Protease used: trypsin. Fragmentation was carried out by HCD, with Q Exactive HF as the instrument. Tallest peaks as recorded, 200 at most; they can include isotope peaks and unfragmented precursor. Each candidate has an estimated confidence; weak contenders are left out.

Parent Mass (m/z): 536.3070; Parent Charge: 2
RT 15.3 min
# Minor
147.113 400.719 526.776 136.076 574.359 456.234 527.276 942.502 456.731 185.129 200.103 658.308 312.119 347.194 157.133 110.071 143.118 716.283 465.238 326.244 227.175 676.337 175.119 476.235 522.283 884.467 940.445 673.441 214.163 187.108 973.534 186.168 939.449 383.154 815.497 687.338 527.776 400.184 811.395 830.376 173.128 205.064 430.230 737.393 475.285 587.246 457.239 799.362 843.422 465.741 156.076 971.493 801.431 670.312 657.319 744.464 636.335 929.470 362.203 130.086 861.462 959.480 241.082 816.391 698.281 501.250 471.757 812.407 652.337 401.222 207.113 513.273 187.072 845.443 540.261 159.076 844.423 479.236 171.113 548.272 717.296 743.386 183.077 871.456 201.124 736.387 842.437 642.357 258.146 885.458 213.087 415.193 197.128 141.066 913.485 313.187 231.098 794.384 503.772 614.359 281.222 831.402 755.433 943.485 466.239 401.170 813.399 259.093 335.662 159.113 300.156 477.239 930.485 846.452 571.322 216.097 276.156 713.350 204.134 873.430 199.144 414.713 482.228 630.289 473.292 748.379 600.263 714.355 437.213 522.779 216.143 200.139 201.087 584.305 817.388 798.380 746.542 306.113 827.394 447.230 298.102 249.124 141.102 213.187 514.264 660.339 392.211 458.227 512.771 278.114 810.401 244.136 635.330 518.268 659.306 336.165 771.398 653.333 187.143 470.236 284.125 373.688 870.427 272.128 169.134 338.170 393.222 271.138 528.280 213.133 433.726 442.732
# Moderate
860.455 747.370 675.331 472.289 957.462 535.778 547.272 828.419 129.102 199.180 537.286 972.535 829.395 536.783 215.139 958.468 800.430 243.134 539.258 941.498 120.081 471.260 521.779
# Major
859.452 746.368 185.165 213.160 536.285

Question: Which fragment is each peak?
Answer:
mz,ion
147.113,y1
276.156,y2
347.194,y3
476.235,y4
547.272,y5
675.331,y6
338.170,y6^2+
746.368,y7
373.688,y7^2+
859.452,y8
430.230,y8^2+
972.535,y9
213.160,b2
326.244,b3
129.102,y1-H2O
130.086,y1-NH3
258.146,y2-H2O
458.227,y4-H2O
657.319,y6-H2O
658.308,y6-NH3
185.165,a2
157.133,int IA-CO
183.077,int AE-H2O
185.129,int IA
199.180,int LI-CO
200.103,int AQ
201.087,int AE
227.175,int LI
271.138,int AQA
313.187,int IAQ
400.184,int AQAE
401.170,int AEAE
186.168,a2 iso1
214.163,b2 iso1
477.239,y4 iso1
548.272,y5 iso1
659.306,y6-NH3 iso1
676.337,y6 iso1
747.370,y7 iso1
748.379,y7 iso2
860.455,y8 iso1
861.462,y8 iso2
973.534,y9 iso1

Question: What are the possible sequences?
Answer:
- VLIAQAEAEK, probability 99%

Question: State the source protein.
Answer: Flotillin (SMAX5B_008388, A0A2U9B459), residues 663 to 672; the same sequence is also encoded elsewhere (other genes: 1).